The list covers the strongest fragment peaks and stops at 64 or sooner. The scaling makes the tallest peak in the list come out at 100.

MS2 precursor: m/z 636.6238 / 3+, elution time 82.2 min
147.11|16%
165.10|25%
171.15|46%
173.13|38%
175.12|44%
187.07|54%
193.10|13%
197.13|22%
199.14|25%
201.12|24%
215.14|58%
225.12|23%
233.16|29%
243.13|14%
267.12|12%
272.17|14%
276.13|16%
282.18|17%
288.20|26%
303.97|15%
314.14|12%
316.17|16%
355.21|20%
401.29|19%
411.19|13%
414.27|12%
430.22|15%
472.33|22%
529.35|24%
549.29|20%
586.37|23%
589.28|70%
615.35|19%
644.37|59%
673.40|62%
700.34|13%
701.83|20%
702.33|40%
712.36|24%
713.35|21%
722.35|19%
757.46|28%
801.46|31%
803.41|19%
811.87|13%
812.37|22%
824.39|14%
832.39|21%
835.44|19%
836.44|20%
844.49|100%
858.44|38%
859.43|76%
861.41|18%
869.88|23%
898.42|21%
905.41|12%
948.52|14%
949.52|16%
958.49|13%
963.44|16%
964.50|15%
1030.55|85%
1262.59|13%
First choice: VADGYSENNVFYGHHAK - probable
Formula: C85H118N24O27
Calculated monoisotopic mass: 1906.8598 Da
Precursor mass error: -5.4 ppm
Protein's organism: Bos taurus
Neutral mass: 1906.850 Da
Peptide ends: one end was not made by the enzyme
Fragment annotation: 147.11 y1 | 355.21 y3 | 549.29 y5 | 712.36 y6 | 859.43 y7 | 430.22 y7^2 | 958.49 y8 | 701.83 y12^2 | 811.87 y14^2 | 201.12 y2-NH3 | 812.37 y14^2 13C

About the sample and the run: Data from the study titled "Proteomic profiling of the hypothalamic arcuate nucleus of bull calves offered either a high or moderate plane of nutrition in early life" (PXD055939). Origin (species): Bos taurus. The sample: material: hypothalamic arcuate nucleus. enzyme=trypsin. Precursors were fragmented using HCD; instrument: Q Exactive HF.